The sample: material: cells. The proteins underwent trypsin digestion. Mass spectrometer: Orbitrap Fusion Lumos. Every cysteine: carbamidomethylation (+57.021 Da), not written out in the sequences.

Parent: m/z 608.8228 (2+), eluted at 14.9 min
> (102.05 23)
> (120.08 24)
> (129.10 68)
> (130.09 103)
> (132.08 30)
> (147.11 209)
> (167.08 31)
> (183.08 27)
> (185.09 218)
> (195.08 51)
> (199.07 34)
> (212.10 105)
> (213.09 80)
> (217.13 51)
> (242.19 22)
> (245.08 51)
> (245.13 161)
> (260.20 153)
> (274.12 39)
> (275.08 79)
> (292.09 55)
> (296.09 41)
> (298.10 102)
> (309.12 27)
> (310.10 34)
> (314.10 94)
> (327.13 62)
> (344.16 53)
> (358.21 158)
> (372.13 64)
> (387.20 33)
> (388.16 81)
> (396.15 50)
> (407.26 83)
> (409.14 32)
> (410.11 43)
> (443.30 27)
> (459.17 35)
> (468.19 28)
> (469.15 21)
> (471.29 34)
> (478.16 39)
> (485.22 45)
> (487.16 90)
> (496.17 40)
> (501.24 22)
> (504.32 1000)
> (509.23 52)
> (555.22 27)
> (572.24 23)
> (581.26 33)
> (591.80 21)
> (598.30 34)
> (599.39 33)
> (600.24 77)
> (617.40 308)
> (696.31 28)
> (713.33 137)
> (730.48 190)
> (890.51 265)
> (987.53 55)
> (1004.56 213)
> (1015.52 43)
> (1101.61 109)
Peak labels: 120.08 [imm F]; 129.10 [y1-H2O]; 130.09 [y1-NH3]; 147.11 [y1]; 185.09 [a2]; 195.08 [b2-H2O]; 212.10 [int. PN]; 213.09 [b2]; 217.13 [int. PF-CO]; 242.19 [y2-H2O]; 245.13 [int. PF]; 260.20 [y2]; 274.12 [int. CL]; 275.08 [int. NC]; 309.12 [b3-H2O]; 310.10 [b3-NH3]; 327.13 [b3]; 358.21 [int. LPF]; 372.13 [int. PNC]; 387.20 [int. CLL]; 388.16 [int. NCL]; 407.26 [y3]; 459.17 [a4]; 469.15 [b4-H2O]; 471.29 [int. LLPF]; 485.22 [int. PNCL]; 487.16 [b4]; 504.32 [y4]; 598.30 [int. PNCLL]; 600.24 [b5]; 617.40 [y5]; 696.31 [b6-NH3]; 713.33 [b6]; 730.48 [y6]; 890.51 [y7]; 987.53 [y8-NH3]; 1004.56 [y8]; 1101.61 [y9]
Sequence: DPNCLLPFIK (prob. 99%)
Modified residues: only the fixed ones
Chemical formula: C56H89N13O15S
Calculated mass: 1215.6322 Da
Error: -0.9 ppm
Bond coverage: 9 of 9
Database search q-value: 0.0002
Neutral mass: 1215.631 Da
Order not fixed by the main ion series: none